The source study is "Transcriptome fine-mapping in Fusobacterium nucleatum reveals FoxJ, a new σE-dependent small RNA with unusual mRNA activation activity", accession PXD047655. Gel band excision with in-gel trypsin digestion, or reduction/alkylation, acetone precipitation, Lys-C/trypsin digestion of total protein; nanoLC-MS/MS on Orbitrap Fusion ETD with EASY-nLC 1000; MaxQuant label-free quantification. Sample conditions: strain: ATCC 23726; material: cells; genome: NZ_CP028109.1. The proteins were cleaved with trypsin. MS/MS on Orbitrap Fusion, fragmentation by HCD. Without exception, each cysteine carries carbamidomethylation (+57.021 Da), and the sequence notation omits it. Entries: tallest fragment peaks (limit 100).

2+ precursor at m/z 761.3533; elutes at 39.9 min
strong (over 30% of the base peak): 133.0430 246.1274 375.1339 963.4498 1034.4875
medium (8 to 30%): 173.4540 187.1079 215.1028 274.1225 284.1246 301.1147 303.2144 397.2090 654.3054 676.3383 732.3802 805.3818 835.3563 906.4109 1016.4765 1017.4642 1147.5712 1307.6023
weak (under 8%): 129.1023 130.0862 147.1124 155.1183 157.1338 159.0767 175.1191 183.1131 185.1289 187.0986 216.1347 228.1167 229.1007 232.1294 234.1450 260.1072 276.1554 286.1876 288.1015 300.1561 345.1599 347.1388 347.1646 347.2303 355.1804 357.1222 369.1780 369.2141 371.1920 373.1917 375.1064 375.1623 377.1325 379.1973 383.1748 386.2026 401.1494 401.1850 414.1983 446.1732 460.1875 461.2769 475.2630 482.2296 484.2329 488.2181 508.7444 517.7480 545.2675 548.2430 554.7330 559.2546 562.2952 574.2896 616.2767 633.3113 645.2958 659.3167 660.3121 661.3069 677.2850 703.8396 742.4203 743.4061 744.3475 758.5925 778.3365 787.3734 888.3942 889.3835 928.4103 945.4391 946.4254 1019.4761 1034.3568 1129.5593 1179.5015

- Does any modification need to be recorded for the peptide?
  Modifications to report: none.

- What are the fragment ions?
  147.1124: y1 +K, 303.2144: y2 +R, 475.2630: y4 +GD, 562.2952: y5 +S, 676.3383: y6 +N, 805.3818: y7 +E, 963.4498: y9 +GT, 482.2296: y9^2, 1034.4875: y10 +A, 517.7480: y10^2, 1147.5712: y11 +I, 574.2896: y11^2, 1307.6023: y12 +C, 654.3054: y12^2, 703.8396: y13^2 +V, 215.1028: b2 +DV, 375.1339: b3 +C, 488.2181: b4 +I, 559.2546: b5 +A, 616.2767: b6 +G, 129.1023: y1-H2O, 130.0862: y1-NH3, 286.1876: y2-NH3, 545.2675: y5-NH3, 659.3167: y6-NH3, 787.3734: y7-H2O, 945.4391: y9-H2O, 946.4254: y9-NH3, 1016.4765: y10-H2O, 1017.4642: y10-NH3, 508.7444: y10-H2O^2, 1129.5593: y11-H2O, 645.2958: y12-H2O^2, 357.1222: b3-H2O, 187.1079: a2, 347.1388: a3, 157.1338: IA-CO internal, 159.0767: GT internal, 185.1289: IA internal, 246.1274: CI-CO internal, 260.1072: VC internal, 274.1225: CI internal, 345.1599: CIA internal, 373.1917: VCI internal, 133.0430: immonium C(cam)

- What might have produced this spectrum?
  DVCIAGTENSGDRK - 99%